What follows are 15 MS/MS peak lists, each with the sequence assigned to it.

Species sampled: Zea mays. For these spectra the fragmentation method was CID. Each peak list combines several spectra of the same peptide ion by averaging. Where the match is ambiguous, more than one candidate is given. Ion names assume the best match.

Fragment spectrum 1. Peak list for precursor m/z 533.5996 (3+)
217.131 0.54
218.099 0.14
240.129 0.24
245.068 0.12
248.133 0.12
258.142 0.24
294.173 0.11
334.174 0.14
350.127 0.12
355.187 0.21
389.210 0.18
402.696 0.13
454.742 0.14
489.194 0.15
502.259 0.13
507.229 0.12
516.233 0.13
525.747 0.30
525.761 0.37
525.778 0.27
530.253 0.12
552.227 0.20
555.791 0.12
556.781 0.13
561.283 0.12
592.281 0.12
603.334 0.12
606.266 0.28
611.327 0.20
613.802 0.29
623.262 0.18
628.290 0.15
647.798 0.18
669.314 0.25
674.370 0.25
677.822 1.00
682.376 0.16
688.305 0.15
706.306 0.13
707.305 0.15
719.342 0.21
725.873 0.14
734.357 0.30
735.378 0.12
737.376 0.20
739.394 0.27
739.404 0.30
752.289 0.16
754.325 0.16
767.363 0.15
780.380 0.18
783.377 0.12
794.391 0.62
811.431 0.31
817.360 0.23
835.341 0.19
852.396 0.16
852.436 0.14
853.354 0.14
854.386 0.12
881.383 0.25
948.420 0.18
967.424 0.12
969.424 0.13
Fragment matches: y(3) +NQK (389.210), y(5) +TI (603.334), y(6) +A (674.370), y(7) +H (811.431), y(10)^2+ +GEI (555.791), y(12)^2+ +ED (677.822), y(13)^2+ +I (734.357), b(4) (489.194), y(2)-17 (258.142), y(7)-17 (794.391), y(12)-17^2+ (669.314), a(2) (217.131)
Proposed sequence: MIEDGEIHATINQK
Posterior probability: 99%
Other possibilities: none

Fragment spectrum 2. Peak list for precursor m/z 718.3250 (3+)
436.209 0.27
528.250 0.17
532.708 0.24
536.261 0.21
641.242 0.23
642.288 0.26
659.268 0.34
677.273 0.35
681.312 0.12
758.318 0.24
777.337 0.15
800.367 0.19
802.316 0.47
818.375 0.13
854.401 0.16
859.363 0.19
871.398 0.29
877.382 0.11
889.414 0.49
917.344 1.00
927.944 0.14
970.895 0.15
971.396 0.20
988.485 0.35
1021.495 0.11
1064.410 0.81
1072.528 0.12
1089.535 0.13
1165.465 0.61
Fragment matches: y(4) (528.250), y(5) +N (642.288), y(6) +C[+57.0215] (802.316), y(7) +D (917.344), y(8) +F (1064.410), y(8)^2+ (532.708), y(9) +T (1165.465), y(18)^2+ (970.895), b(9) (818.375), b(10) +A (889.414), b(11) +V (988.485), b(12) +T (1089.535), y(11)-18^2+ (659.268), b(9)-18 (800.367), b(10)-18 (871.398), y(18)^2+ M+1 (971.396)
Proposed sequence: LVTGGDSSTAVTFDC[+57.0215]NSWVH
Posterior probability: 90%
Other possibilities: none

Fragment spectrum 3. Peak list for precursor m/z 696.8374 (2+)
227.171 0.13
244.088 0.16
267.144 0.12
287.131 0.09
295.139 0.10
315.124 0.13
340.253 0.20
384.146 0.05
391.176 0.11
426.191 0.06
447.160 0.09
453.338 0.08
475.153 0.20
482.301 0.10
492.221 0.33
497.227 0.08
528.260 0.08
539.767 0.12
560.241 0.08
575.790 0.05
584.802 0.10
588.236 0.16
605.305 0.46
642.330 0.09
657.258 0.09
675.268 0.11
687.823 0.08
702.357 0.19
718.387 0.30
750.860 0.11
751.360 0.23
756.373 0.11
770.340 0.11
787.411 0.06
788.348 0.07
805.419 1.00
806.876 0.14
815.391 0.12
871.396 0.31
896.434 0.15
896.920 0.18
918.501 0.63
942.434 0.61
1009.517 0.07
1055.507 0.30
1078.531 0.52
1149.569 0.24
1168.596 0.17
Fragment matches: y(3) +DEK (391.176), y(4) +T (492.221), y(5) +L (605.305), y(6) +I (718.387), y(7) +S (805.419), y(8) +L (918.501), y(9) +C[+57.0215] (1078.531), y(9)^2+ (539.767), y(10) +A (1149.569), b(3) +N[+0.9840]GA (244.088), b(4) +A (315.124), b(5) +C[+57.0215] (475.153), b(6) +L (588.236), b(7) +S (675.268), b(8) +I (788.348), y(7)-18 (787.411), b(7)-18 (657.258), b(8)-18 (770.340), a(4) (287.131), a(5) (447.160), a(6) (560.241), prec-18^2+ (687.823), internal-IL (227.171)
Proposed sequence: N[+0.9840]GAAC[+57.0215]LSILTDEK
Posterior probability: 99%
Other possibilities: none

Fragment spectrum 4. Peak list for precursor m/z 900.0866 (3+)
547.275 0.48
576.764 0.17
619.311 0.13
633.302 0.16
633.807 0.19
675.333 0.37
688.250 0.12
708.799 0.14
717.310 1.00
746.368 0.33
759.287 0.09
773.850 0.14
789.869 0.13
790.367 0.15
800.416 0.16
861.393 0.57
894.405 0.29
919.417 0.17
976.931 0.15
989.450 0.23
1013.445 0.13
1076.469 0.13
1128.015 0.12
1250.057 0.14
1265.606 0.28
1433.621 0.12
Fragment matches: y(5) (547.275), y(6) +Q (675.333), y(7) +A (746.368), y(8) +D (861.393), y(9) +Q (989.450), y(13) (1433.621), y(13)^2+ (717.310), y(14)^2+ +L (773.850), b(9)^2+ (576.764), b(10) +L (1265.606), b(10)^2+ (633.302), b(13)^2+ +PTD (789.869), b(15)^2+ +MQ (919.417), b(16)^2+ +D (976.931), b(18)^2+ +AQ (1076.469), y(13)-17^2+ (708.799), prec-17^3+ (894.405), internal-PTDMQD (688.250), b(10)^2+ M+1 (633.807), b(13)^2+ M+1 (790.367)
Proposed sequence: LSEDFYFHILPTDMQDAQGSLDR
Posterior probability: 90%
Other possibilities: none

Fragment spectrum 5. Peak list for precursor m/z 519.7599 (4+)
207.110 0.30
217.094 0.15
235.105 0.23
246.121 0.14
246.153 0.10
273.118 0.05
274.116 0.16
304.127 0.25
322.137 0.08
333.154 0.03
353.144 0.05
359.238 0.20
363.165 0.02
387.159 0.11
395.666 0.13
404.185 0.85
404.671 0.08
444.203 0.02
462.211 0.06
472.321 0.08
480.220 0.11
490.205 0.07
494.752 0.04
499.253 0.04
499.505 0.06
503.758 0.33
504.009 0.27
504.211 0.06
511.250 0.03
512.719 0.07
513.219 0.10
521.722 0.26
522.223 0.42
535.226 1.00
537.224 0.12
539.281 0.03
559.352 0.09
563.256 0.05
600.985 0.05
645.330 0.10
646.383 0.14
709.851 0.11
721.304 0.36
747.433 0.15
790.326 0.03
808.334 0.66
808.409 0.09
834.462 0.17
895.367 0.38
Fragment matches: y(2) +AR (246.153), y(3) +L (359.238), y(4) +L (472.321), y(5) +S (559.352), y(6) +S (646.383), y(7) +T (747.433), y(8) +S (834.462), y(12)^2+ (645.330), y(13)^2+ +E (709.851), prec-64^4+ (503.758), prec-64^4+ M+1 (504.009)
Proposed sequence: M[+15.9949]EGKPVEGFNHSTSSLLAR
Posterior probability: 90%
Other possibilities: none
Protein: Glucose-6-phosphate isomerase, cytosolic (PHI1, P49105)

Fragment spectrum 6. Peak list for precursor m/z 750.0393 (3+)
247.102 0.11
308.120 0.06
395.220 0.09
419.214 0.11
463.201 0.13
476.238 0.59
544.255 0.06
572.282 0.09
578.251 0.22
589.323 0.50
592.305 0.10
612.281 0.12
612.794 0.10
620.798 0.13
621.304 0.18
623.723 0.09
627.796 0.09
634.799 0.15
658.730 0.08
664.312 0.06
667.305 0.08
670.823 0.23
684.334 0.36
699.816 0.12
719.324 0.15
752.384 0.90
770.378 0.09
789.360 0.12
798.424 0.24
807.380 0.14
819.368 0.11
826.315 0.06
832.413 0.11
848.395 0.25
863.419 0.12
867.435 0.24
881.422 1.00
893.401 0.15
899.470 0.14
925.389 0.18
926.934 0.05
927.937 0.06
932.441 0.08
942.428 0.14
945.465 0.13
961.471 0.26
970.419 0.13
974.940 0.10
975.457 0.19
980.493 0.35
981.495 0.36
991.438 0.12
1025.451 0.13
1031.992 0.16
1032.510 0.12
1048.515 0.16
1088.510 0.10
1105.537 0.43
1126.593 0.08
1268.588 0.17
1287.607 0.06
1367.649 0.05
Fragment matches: y(4) (419.214), y(5) +G (476.238), y(6) +I (589.323), y(7) +Y (752.384), y(8) +E (881.422), y(9) +V (980.493), y(10)^2+ +Y (572.282), y(12) +SG (1287.607), y(16)^2+ (926.934), y(17)^2+ +P (975.457), y(18)^2+ +I (1031.992), b(7) (848.395), b(8) +I (961.471), b(9) +S (1048.515), b(10) +G (1105.537), b(11) +Y (1268.588), b(11)^2+ (634.799), b(12) +V (1367.649), b(12)^2+ (684.334), y(8)-18 (863.419), b(10)-17 (1088.510), b(10)-18^2+ (544.255), internal-SGY (308.120), y(9) M+1 (981.495), y(18)^2+ M+1 (1032.510)
Proposed sequence: NAIPHWEISGYVEYIGSGQK
Posterior probability: 99%
Other possibilities: none

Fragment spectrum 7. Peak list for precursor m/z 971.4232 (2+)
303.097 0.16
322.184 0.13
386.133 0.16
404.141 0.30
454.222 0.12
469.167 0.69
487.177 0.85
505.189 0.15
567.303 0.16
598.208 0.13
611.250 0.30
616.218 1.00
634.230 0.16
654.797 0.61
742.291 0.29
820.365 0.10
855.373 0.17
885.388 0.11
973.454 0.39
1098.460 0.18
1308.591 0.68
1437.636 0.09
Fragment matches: y(2) +FR (322.184), y(4) +C[+57.0215]E (611.250), y(5) +M (742.291), y(6) +I (855.373), y(8) +QD (1098.460), y(10) +PL (1308.591), y(10)^2+ (654.797), y(11) +E (1437.636), y(13)^2+ +TT (820.365), b(2) +[+42.0106]-ME (303.097), b(3) +T (404.141), b(4) +T (505.189), b(5) +E (634.230), b(3)-18 (386.133), b(4)-18 (487.177), b(5)-18 (616.218), internal-PLQD (454.222), internal-PLQDI (567.303)
Proposed sequence: [+42.0106]-METTEPLQDIMC[+57.0215]EFR
Posterior probability: 99%
Other possibilities: none

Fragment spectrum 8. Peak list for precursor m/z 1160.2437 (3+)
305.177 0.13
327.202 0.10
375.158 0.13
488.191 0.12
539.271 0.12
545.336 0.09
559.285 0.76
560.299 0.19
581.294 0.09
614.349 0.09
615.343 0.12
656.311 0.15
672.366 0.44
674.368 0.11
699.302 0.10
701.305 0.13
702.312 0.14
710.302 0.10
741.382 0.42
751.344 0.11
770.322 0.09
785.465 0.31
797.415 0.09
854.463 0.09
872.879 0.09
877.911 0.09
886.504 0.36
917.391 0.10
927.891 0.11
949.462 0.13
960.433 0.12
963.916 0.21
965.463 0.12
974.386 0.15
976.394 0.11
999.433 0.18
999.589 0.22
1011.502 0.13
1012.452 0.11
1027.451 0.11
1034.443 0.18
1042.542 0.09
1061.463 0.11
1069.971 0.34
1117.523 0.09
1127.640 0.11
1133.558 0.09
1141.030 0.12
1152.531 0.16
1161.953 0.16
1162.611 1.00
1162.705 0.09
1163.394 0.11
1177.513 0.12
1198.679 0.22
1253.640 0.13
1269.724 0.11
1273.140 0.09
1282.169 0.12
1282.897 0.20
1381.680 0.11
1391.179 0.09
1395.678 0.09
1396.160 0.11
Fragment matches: y(4) (559.285), y(5) +L (672.366), y(6) +L (785.465), y(7) +T (886.504), y(8) +L (999.589), y(9) +Q (1127.640), y(10) +A (1198.679), y(11) +A (1269.724), b(6) (699.302), b(8) +SM (917.391), b(9) +G (974.386), y(26)-17^2+ (1273.140), y(28)-18^2+ (1381.680)
Proposed sequence: NC[+57.0215]PDLVSMGGPNTTANPQAAAAAAAQLTLLQQQR
Posterior probability: 90%
Other possibilities: none

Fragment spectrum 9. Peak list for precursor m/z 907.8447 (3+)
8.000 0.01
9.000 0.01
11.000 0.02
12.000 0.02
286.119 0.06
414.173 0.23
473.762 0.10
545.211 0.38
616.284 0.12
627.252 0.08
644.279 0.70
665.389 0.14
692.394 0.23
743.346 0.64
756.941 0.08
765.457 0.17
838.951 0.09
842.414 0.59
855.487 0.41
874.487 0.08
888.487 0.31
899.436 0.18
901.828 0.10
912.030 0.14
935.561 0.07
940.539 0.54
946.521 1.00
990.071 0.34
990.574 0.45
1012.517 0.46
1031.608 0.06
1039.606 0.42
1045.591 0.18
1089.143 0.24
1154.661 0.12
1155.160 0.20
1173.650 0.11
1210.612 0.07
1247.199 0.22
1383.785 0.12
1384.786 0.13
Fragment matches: y(10) (946.521), y(10)^2+ (473.762), y(11) +V (1045.591), y(12) +Q (1173.650), y(14) +PL (1383.785), y(14)^2+ (692.394), y(17)^2+ +PTK (855.487), y(18)^2+ +L (912.030), y(19)^2+ +G (940.539), y(20)^2+ +V (990.071), y(21)^2+ +V (1039.606), y(22)^2+ +V (1089.143), y(23)^2+ +M (1154.661), y(25)^2+ +GQ (1247.199), b(3) +PMG (286.119), b(4) +Q (414.173), b(5) +M (545.211), b(6) +V (644.279), b(7) +V (743.346), b(8) +V (842.414), b(9) +G (899.436), b(10) +L (1012.517), b(12) +PT (1210.612), b(16)^2+ (838.951), b(17)^2+ +V (888.487), b(6)-17 (627.252), a(6) (616.284), prec-18^3+ (901.828), internal-PTKPLQ (665.389), y(20)^2+ M+1 (990.574), y(23)^2+ M+1 (1155.160), y(14) M+1 (1384.786)
Proposed sequence: PMGQMVVVGLPTKPLQVPAFSLVAGGK
Posterior probability: 99%
Other possibilities: none

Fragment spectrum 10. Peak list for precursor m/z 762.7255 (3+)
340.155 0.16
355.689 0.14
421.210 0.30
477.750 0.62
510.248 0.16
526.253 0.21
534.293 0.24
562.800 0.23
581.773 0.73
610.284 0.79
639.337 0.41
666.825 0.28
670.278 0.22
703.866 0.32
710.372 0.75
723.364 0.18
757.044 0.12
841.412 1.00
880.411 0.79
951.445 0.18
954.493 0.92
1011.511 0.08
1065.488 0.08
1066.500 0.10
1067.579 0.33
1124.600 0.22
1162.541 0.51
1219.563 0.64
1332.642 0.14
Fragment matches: y(4) (510.248), y(5) +C[+57.0215] (670.278), y(7) +PI (880.411), y(8) +A (951.445), y(9) +N (1065.488), y(10) +P (1162.541), y(10)^2+ (581.773), y(11) +G (1219.563), y(11)^2+ (610.284), y(12) +I (1332.642), y(12)^2+ (666.825), y(13)^2+ +L (723.364), b(7) (526.253), b(8) +I (639.337), b(9) +A (710.372), b(10) +M (841.412), b(11) +L (954.493), b(12) +I (1067.579), b(13) +G (1124.600), prec-17^3+ (757.044), internal-GPNA (340.155), y(9) M+1 (1066.500)
Proposed sequence: PTGGAAAIAMLIGPNAPIC[+57.0215]FESK
Posterior probability: 99%
Other possibilities: none

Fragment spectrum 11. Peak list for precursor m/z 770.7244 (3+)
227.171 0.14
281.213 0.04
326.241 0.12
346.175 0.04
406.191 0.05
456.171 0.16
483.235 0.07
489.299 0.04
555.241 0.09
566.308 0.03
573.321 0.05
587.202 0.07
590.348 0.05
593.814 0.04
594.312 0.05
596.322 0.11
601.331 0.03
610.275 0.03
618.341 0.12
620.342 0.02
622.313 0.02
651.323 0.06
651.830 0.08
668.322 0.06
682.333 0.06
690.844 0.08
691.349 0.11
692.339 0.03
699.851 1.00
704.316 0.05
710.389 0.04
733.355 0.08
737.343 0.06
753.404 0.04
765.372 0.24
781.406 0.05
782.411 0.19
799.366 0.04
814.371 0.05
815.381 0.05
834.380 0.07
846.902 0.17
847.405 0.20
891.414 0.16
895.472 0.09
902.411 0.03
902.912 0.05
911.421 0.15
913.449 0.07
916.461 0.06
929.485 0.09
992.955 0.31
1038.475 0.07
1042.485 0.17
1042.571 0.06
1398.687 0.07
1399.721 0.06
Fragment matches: y(3) +GNR (346.175), y(4) +H (483.235), y(5) +L (596.322), y(7) +SV (782.411), y(8) +F (929.485), y(9) +L (1042.571), y(11)^2+ +GS (593.814), y(12)^2+ +N[+0.9840] (651.323), y(13) +P (1398.687), y(13)^2+ (699.851), y(14)^2+ +M (765.372), y(15)^2+ +Y (846.902), y(16)^2+ +E (911.421), y(17)^2+ +Y (992.955), y(18)^2+ +V (1042.485), b(2) +LL (227.171), b(3) +V (326.241), b(4) +Y (489.299), b(5) +E (618.341), b(6) +Y (781.406), y(13)-18^2+ (690.844), y(13)-17^2+ (691.349), y(16)-18^2+ (902.411), y(16)-17^2+ (902.912), a(5) (590.348), a(6) (753.404), internal-YEY (456.171), internal-VYEY (555.241), internal-YEYM (587.202), y(11)^2+ M+1 (594.312), y(12)^2+ M+1 (651.830), y(15)^2+ M+1 (847.405)
Proposed sequence: LLVYEYMPN[+0.9840]GSLFSVLHGNR
Posterior probability: 99%
Other possibilities: none

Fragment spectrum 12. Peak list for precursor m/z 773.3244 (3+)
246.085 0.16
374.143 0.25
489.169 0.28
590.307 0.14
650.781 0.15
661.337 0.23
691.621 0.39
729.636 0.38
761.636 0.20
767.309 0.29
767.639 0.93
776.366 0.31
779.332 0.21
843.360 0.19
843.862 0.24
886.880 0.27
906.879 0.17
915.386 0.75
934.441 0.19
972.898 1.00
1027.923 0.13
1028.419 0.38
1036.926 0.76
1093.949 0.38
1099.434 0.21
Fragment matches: y(5) (590.307), y(6) +A (661.337), y(7) +D (776.366), y(9) +GT (934.441), y(12)^2+ +HND (650.781), y(14)^2+ +QE (779.332), y(15)^2+ +Q (843.360), y(16)^2+ +S (886.880), y(17)^2+ +G (915.386), y(18)^2+ +D (972.898), y(19)^2+ +Q (1036.926), y(19)^3+ (691.621), y(20)^2+ +N (1093.949), y(20)^3+ (729.636), b(2) +MN (246.085), b(3) +Q (374.143), b(4) +D (489.169), y(17)-17^2+ (906.879), y(19)-18^2+ (1027.923), y(19)-17^2+ (1028.419), prec-18^3+ (767.309), prec-17^3+ (767.639), y(15)^2+ M+1 (843.862)
Proposed sequence: MNQDGSQQEHNDGTDAVDTQK
Posterior probability: 99%
Other possibilities: none

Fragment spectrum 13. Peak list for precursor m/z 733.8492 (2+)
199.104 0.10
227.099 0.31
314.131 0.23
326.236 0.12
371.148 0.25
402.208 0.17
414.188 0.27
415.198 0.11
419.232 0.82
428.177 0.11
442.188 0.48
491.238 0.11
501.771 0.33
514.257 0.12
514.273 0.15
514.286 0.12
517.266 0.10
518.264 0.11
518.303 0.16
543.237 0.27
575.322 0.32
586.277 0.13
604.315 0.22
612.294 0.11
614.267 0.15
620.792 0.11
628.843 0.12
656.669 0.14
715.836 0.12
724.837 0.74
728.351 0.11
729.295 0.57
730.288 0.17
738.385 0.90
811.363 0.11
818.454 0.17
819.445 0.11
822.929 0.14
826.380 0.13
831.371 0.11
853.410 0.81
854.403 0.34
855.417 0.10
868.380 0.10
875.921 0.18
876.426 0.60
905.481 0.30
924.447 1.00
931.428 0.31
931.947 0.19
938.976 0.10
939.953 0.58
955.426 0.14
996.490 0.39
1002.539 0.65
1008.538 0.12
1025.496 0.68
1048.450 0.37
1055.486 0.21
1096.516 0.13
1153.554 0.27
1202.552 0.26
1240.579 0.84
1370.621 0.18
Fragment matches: y(3) +PFR (419.232), y(4) +V (518.303), y(5) +G (575.322), y(6) +Y (738.385), y(7) +D (853.410), y(8) +A (924.447), y(9) +T (1025.496), y(10) +A (1096.516), y(11) +G (1153.554), y(12) +S (1240.579), y(12)^2+ (620.792), b(2) +PE (227.099), b(3) +S (314.131), b(4) +G (371.148), b(5) +A (442.188), b(6) +T (543.237), b(7) +A (614.267), b(8) +D (729.295), b(11) +YGV (1048.450), y(3)-17 (402.208), a(2) (199.104), a(5) (414.188), a(7) (586.277), prec-18^2+ (724.837), a(5) M+1 (415.198), b(8) M+1 (730.288), y(7) M+1 (854.403), y(7) M+2 (855.417)
Proposed sequence: PESGATADYGVPFR
Posterior probability: 99%
Other possibilities: none

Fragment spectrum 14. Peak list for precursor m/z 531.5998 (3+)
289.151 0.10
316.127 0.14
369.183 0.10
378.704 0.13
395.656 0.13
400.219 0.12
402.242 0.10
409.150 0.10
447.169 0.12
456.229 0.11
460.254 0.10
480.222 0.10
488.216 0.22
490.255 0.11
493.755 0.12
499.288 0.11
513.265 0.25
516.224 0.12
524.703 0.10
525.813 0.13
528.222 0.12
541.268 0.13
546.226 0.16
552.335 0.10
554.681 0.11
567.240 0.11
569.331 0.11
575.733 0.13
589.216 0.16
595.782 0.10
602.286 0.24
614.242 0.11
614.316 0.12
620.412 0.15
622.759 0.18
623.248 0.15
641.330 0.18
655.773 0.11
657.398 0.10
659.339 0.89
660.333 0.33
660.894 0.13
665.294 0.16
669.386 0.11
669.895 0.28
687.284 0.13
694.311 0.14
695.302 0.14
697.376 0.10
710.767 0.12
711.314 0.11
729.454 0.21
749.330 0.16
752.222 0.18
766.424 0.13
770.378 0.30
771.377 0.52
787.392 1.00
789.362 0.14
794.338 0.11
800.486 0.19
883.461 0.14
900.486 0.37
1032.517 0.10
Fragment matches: y(3) +NIR (402.242), y(5) +EQ (659.339), y(6) +Q (787.392), y(7) +L (900.486), b(5) (546.226), y(4)-17 (513.265), y(5)-18 (641.330), y(6)-17 (770.378), y(7)-17 (883.461), y(9)-17^2+ (595.782), b(5)-18 (528.222), b(7)-17 (789.362), internal-TC[+57.0215]F (409.150), y(5) M+1 (660.333)
Proposed sequence: NAVTC[+57.0215]FLQEQNIR
Posterior probability: 90%
Other possibilities: none

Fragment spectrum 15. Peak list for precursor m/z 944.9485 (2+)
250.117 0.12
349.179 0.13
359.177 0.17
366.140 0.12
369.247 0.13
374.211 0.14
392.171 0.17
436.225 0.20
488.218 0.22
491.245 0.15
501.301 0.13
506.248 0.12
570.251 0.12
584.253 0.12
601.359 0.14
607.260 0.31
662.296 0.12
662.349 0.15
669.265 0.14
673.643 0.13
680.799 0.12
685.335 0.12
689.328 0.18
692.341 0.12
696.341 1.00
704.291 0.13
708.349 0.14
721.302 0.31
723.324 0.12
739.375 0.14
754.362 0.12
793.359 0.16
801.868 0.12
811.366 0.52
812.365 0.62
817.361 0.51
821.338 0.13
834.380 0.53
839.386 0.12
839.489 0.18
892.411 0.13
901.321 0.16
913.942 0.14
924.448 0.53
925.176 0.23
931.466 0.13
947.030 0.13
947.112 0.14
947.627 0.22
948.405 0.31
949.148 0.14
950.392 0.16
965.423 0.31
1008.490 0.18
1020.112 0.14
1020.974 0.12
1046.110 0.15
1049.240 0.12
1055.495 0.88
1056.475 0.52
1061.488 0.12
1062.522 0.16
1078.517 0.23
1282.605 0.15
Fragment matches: y(3) +FNR (436.225), y(5) +PY (696.341), y(6) +D (811.366), y(7) +I (924.448), y(8) +M (1055.495), y(10) +NL (1282.605), b(5) (607.260), b(6) +N (721.302), b(7) +L (834.380), b(8) +M (965.423), b(9) +I (1078.517), y(6)-18 (793.359), y(12)-17^2+ (754.362), b(6)-17 (704.291), b(7)-17 (817.361), b(8)-17 (948.405), b(9)-17 (1061.488), a(2) (250.117), internal-ENLM (488.218)
Proposed sequence: NYSLENLMIDPYFNR
Posterior probability: 99%
Other possibilities: none